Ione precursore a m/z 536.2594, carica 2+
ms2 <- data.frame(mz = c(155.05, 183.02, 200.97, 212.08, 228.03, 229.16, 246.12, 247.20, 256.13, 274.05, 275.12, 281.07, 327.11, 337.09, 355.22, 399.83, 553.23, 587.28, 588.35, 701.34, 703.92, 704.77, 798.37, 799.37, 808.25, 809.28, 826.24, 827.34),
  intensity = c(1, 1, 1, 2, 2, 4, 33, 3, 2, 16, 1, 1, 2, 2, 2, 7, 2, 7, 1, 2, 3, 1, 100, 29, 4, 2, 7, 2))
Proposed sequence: C[Carbamidomethyl]LPNPEDVK, 99%
Modifications: carbamidomethylation on C1
Molecular formula: C45H74N12O16S
Calculated mass: 1070.5066 Da
Bond coverage: 3 of 8
From protein: C4b-binding protein alpha chain (C4BPA, P04003)
Protein positions: 558-566
Organism: Homo sapiens
Neutral mass: 1070.504 Da
Specificity: one end was not made by the enzyme
Order not shown by the fragments: C1-L2, P3-N4, P5-D7, V8-K9
Ions assigned:
mz,ion
228.03,y2-18
229.16,y2-17
246.12,y2 or a2
274.05,b2
399.83,y7(2+)
587.28,y5
588.35,y5 13C
798.37,y7
799.37,y7 13C
808.25,b7-18
826.24,b7
827.34,b7 13C

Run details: Material from Homo sapiens was analysed. Recorded for this sample: material: plasma; extract: pull-down eluate, SDS-PAGE gel band, trypsin and chymotrypsin in-gel digest; fraction: gel spot 63. Digestion enzyme: trypsin. Spectra were recorded on LTQ Orbitrap using CID fragmentation. Fragment masses are of low resolution, good to about 0.5 m/z.